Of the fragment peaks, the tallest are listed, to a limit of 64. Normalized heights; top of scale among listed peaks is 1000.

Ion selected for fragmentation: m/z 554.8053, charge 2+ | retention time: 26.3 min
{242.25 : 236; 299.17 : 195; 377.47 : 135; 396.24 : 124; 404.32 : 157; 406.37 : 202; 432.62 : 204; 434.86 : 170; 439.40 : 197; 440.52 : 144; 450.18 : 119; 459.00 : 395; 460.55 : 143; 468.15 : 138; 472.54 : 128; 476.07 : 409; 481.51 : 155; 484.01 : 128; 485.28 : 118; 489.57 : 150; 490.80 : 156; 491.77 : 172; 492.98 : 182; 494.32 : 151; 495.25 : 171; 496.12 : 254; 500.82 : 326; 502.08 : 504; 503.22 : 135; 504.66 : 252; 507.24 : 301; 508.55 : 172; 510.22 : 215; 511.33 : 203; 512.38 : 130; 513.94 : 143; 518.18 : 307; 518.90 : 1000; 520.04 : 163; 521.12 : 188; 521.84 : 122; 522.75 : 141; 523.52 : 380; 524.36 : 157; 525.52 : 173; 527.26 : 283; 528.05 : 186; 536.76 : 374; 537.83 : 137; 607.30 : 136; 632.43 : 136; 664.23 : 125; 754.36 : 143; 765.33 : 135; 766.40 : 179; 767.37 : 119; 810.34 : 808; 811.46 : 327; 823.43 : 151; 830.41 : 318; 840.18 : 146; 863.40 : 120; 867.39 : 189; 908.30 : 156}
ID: VAAID[Carbamidomethyl]VQAHK [20%]; alternatively [Carbamidomethyl]-VAAIDVQAHK [10%]
Fragment assignments for the first candidate: 867.39 is y7 | 242.25 is b3 | 527.26 is b5 | 754.36 is y6 or b7

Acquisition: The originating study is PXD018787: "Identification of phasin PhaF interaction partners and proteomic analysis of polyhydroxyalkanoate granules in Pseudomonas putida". The sample was taken from Pseudomonas putida KT2440. Experimental condition: strain: KT2440; material: PHA granules; medium: M63 nitrogen-limited minimal medium with 15 mM sodium octanoate; time: 24 hours; extract: glycerol gradient granule isolation. Digested with trypsin. Acquisition: CID on LTQ Orbitrap Velos. MS2 resolution: low (0.5 m/z tolerance).